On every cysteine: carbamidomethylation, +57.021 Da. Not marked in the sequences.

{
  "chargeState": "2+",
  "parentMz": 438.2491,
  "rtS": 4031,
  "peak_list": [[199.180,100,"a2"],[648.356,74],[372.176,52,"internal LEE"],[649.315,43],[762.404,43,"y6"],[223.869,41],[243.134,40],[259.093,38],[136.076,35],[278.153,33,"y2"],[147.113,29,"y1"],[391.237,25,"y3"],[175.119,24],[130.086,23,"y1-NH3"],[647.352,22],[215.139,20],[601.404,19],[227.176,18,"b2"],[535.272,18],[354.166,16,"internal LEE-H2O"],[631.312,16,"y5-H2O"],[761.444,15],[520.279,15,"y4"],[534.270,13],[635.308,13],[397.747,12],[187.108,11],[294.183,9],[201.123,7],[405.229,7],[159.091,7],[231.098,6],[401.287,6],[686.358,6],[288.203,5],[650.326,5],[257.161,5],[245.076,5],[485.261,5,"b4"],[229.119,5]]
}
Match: LLEELMK
Probability correct: 99%
Intensity explained: 42%
Cleavages seen: 6 of 6
Organism: Cajanus cajan
Order not shown by the fragments: none

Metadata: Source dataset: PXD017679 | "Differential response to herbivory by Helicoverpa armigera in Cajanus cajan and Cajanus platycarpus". The sample was sourced from Cajanus cajan. Sample conditions: material: leaf. Enzyme: trypsin. The spectra were recorded on Q Exactive HF.